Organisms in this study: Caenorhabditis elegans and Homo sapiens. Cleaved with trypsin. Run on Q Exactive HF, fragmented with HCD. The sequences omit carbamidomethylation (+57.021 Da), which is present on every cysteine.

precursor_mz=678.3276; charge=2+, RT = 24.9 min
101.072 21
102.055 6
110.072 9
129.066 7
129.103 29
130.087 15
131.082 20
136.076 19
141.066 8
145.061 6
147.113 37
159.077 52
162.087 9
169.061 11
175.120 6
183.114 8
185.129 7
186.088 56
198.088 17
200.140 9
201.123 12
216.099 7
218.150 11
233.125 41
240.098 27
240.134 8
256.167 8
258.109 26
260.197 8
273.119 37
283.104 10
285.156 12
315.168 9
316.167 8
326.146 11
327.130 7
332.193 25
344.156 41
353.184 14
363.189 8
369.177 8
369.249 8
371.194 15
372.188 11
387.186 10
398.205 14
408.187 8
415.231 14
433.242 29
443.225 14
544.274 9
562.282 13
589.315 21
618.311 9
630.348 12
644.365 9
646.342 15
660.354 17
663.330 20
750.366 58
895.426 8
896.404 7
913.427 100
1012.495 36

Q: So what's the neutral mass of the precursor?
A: The expression (m/z − 1.00728) × 2 evaluates to 1354.641 Da.

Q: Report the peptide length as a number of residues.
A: The peptide is 13 residues long.

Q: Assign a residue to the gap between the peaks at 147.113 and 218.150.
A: Observed 71.037, residue mass 71.037, matched to alanine (A).

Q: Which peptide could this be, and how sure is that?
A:
#1 ASGQVYSTETNAK (confident)

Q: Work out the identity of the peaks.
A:
m/z 147.11: y1+
m/z 218.15: y2+
m/z 332.19: y3+
m/z 433.24: y4+
m/z 562.28: y5+
m/z 663.33: y6+
m/z 750.37: y7+
m/z 913.43: y8+
m/z 1012.50: y9+
m/z 159.08: b2+
m/z 216.10: b3+
m/z 344.16: b4+
m/z 443.23: b5+
m/z 129.10: y1-H2O+
m/z 130.09: y1-NH3+
m/z 200.14: y2-H2O+
m/z 201.12: y2-NH3+
m/z 315.17: y3-NH3+
m/z 415.23: y4-H2O+
m/z 544.27: y5-H2O+
m/z 896.40: y8-NH3+
m/z 141.07: b2-H2O+
m/z 198.09: b3-H2O+
m/z 326.15: b4-H2O+
m/z 327.13: b4-NH3+
m/z 131.08: a2+
m/z 145.06: internal-SG
m/z 186.09: internal-GQ
m/z 273.12: internal-SGQ
m/z 285.16: internal-GQV
m/z 372.19: internal-SGQV
m/z 101.07: immonium Q
m/z 102.06: immonium E
m/z 136.08: immonium Y

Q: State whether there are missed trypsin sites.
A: It has none.

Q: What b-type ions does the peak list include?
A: b2, b3, b4 and b5.

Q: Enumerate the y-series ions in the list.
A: y1, y2, y3, y4, y5, y6, y7, y8 and y9.